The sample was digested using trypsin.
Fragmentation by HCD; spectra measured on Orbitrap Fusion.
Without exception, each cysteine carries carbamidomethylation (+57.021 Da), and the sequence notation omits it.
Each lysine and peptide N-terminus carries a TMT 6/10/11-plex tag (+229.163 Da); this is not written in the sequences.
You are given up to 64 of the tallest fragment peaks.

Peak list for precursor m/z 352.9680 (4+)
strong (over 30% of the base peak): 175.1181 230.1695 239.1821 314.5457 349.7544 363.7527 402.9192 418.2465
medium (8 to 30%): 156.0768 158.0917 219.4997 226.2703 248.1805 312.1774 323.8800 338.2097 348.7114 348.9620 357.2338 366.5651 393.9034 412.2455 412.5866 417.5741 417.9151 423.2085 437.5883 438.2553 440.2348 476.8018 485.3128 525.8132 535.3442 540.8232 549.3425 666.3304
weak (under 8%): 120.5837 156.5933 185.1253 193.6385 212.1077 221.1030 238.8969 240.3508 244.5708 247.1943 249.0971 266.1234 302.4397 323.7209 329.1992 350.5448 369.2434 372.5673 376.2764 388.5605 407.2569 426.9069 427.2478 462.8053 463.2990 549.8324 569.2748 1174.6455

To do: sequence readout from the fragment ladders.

At charge 4+, a precursor m/z of 352.9680 gives a neutral mass of 1407.843 Da.

Starting from water plus a proton (19.018), the y series reads from the C-terminus:
y1 175.1181: +156.1003 = R
y2 312.1774: +137.0593 = H
y3 440.2348: +128.0574 = Q
y4 569.2748: +129.0400 = E
y5 666.3304: +97.0556 = P
Delta (MH+ - last y): 742.52 = a mass that would fit K(+229.16) + R, after taking off the terminal +229.16

Together the steps give [742.52 Da]PEQHR, with each open stretch written as its mass.

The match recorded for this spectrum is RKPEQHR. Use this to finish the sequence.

742.52 Da is [+229.1629]-RK[+229.1629], whose residues add up to 742.522.
Its calculated mass is 1407.846 Da, and the precursor gives 1407.843.

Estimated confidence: very high
Fragment ions: y1 (175.1181); y2 (312.1774); y2 2+ (156.5933); y3 (440.2348); y4 (569.2748); y5 (666.3304); b1 2+ (193.6385); b4 2+ (485.3128); b4 3+ (323.8800); b5 2+ (549.3425); b5 3+ (366.5651); b6 3+ (412.2455); y1-NH3 (158.0917); y3-NH3 (423.2085); y3-NH3 2+ (212.1077); b2-NH3 2+ (363.7527); b4-NH3 2+ (476.8018); b5-NH3 2+ (540.8232); precursor-NH3 4+ (348.7114); int. QH (266.1234); whole tag (230.1695)